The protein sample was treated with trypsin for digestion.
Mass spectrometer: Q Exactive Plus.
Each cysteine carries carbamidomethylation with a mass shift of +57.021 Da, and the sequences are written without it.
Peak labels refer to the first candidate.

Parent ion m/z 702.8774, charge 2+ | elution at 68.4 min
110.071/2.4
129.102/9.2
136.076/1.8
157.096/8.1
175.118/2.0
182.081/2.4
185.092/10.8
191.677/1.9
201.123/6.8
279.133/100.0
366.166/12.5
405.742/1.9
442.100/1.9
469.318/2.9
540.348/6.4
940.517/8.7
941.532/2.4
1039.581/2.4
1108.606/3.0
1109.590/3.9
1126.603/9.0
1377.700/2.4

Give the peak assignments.
y1 182.081; y2 279.133; y3 366.166; b4 469.318; b5 540.348; b9 940.517; b10 1039.581; b11 1126.603; b11-H2O 1108.606; b11-NH3 1109.590; internal SP-CO 157.096; internal SP 185.092; imm Y 136.076

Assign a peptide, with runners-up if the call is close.
KLQVATANNVSPY
Confidence: 99%

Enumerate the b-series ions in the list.
b4, b5, b9, b10 and b11.

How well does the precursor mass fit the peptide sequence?
Calc. m/z 702.8777, error -0.4 ppm.